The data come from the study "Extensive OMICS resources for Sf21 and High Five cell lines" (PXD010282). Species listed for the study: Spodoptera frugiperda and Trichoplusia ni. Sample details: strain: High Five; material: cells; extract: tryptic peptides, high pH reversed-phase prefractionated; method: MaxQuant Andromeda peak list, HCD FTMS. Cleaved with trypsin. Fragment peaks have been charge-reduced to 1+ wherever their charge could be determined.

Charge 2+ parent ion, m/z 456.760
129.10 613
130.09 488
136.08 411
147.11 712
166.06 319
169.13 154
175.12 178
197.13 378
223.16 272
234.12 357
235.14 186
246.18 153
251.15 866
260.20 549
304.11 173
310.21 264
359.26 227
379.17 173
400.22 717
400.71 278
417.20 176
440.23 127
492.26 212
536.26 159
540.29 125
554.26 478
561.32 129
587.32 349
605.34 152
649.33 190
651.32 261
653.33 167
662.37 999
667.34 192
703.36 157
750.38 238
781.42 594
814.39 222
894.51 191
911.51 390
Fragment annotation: 147.11 is y(1); 246.18 is y(2); 359.26 is y(3); 561.32 is y(5); 662.37 is y(6); 400.22 is y(7)²⁺; 251.15 is b(2); 554.26 is b(5); 667.34 is b(6); 129.10 is y(1)-H2O; 130.09 is y(1)-NH3; 781.42 is y(7)-H2O; 649.33 is b(6)-H2O; 223.16 is a(2); 304.11 is TSD internal; 417.20 is TSDL internal
Proposed peptides:
1. LHTSDLVK (confidence 99%)
Mods: none | Formula: C40H69N11O13 | Calculated monoisotopic mass: 911.5076 Da | Bond coverage: 6 of 7 | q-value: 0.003